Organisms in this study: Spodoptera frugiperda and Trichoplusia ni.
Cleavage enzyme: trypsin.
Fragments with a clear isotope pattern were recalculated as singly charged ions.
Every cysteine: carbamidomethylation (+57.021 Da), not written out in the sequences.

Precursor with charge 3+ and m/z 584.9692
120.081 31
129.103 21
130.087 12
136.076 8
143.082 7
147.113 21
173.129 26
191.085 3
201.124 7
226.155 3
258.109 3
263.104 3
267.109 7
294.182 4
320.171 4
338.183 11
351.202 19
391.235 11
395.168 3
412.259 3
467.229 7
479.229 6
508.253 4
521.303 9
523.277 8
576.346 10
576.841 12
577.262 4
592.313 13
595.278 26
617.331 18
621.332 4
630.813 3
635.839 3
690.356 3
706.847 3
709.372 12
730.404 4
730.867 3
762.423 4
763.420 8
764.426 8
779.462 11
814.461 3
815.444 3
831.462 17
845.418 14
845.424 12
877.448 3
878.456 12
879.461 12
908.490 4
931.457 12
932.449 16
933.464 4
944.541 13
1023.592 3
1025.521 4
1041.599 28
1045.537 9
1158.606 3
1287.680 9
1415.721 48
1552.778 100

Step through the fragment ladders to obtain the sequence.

At charge 3+, a precursor m/z of 584.9692 gives a neutral mass of 1751.886 Da.

Reading from the C-terminal end, the y series starts at water plus a proton (19.018):
y1 147.113: +128.095 = K
y2 294.182: +147.069 = F
y3 351.202: +57.020 = G
y? 845.418: +494.216 = a stretch that the mass alone does not identify
y? 932.449: +87.031 = S
y? 1415.721: +483.272 = a stretch that the mass alone does not identify
y? 1552.778: +137.057 = H
The gap from the last y ion to the whole peptide (MH+) is 200.12, which corresponds to possibly L/I + S, or T + V

b series, reading in from the N-terminus, initial value a proton (1.007):
b2 201.124: +200.117 = possibly L/I + S, or T + V
b3 338.183: +137.059 = H
b4 467.229: +129.046 = E
b5 595.278: +128.049 = Q
b? 908.490: +313.212 = a stretch that the mass alone does not identify
b? 1045.537: +137.047 = H
b? 1287.680: +242.143 = possibly E + L/I, or K + N

Across the two ladders, b 595.278 to the complement of y 932.449: 226.17 = tentatively L/I + L/I
Across the two ladders, b 1287.680 to the complement of y 351.202: 115.02 = tentatively D

These singly charged ions give only part of the sequence: [gap 200.117]HEQ[gap 226.17]SH[gap 242.143][gap 115.02]GFK.

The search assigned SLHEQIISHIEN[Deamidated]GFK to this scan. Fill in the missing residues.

- SL: calculated 200.116, observed 200.117
- II: calculated 226.168, observed 226.17
- IE: calculated 242.127, observed 242.143
- N[Deamidated]: calculated 115.027, observed 115.02
Total: 1751.884 Da calculated, 1751.886 Da from the precursor.

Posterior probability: 0.98
Ion assignments:
- 120.081: imm F
- 129.103: y1-H2O+
- 130.087: y1-NH3+
- 147.113: y1+
- 173.129: a2+
- 201.124: b2+
- 258.109: internal EQ
- 267.109: internal HE
- 294.182: y2+
- 320.171: b3-H2O+
- 338.183: b3+
- 351.202: y3+
- 395.168: internal HEQ
- 467.229: b4+
- 508.253: internal LHEQ
- 523.277: b9++
- 595.278: b5+
- 690.356: b6-H2O+
- 845.418: y7+
- 908.490: b8+
- 932.449: y8+
- 1045.537: b9+
- 1287.680: b11+
- 1415.721: y12+
- 1552.778: y13+